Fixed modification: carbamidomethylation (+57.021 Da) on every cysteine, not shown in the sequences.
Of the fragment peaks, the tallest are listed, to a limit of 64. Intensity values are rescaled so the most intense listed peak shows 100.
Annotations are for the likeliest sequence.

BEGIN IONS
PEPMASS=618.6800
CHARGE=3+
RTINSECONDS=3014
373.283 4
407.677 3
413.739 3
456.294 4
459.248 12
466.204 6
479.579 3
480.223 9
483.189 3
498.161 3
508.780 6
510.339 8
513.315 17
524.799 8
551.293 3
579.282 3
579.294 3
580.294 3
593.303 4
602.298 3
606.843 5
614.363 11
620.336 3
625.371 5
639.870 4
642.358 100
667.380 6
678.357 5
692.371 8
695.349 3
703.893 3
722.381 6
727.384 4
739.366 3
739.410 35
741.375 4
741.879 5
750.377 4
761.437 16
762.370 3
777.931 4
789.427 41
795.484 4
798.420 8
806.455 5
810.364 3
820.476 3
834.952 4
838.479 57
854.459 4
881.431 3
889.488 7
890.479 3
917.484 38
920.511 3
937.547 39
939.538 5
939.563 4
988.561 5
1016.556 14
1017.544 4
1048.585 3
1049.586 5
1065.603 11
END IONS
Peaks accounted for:
- y3, 373.28
- b4, 456.29
- b8(2+), 459.25
- internal VNDH, 466.20
- internal NDHL, 480.22
- b9(2+), 508.78
- y4, 510.34
- b5, 513.32
- y9-NH3(2+), 524.80
- y10(2+), 606.84
- a6, 614.36
- y5, 625.37
- b6, 642.36
- y6-NH3, 722.38
- y6, 739.41
- b13(2+), 741.38
- b13(2+) iso1, 741.88
- a7, 761.44
- b7, 789.43
- y7-H2O, 820.48
- y7, 838.48
- b15(2+), 854.46
- a8, 889.49
- b8, 917.48
- y8-NH3, 920.51
- y8, 937.55
- a9, 988.56
- b9, 1016.56
- y9-NH3, 1048.59
- y9, 1065.60
Peptide: RVLSGEFQVVNDHLLK
P(correct): 99%
Molecular formula: C83H136N24O24
Calculated monoisotopic mass: 1853.0159 Da
Error: +1.2 ppm
Explained intensity: 79%
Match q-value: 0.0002
Order not fixed by the main ion series: R1-S4

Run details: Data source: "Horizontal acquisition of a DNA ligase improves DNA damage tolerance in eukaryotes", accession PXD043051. The sample originates from Adineta vaga. Experimental condition: material: whole animal soluble protein extract. Digested with trypsin. Measurements were performed with timsTOF Pro as the instrument.